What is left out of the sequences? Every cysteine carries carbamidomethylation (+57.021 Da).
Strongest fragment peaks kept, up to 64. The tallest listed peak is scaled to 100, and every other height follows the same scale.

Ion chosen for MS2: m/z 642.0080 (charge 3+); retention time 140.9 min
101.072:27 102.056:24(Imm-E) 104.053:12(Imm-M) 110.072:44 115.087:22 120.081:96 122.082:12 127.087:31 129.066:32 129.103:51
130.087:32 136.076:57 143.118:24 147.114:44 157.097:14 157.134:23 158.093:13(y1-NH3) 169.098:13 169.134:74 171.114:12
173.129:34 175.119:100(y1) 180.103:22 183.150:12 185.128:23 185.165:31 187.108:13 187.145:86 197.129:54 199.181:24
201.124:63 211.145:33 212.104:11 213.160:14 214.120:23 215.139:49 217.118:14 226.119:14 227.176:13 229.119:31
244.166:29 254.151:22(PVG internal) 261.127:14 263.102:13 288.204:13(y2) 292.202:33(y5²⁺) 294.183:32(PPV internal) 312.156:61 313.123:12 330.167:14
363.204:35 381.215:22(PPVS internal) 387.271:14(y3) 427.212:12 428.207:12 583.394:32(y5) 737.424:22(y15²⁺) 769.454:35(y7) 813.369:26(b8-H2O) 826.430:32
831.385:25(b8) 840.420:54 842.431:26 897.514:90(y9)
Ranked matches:
- AMTM(+15.99)PPVSPVGAEGPVVLR | 0.45
- AM(+15.99)TMPPVSPVGAEGPVVLR | 0.45
Positional isomers that this scan does not fully resolve.
Species: Homo sapiens; Measured neutral mass: 1923.002 Da

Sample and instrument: Sample species: Homo sapiens. The sample: method: Q Exactive, LC-MS/MS. Digestion enzyme: trypsin. Fragmentation method: HCD.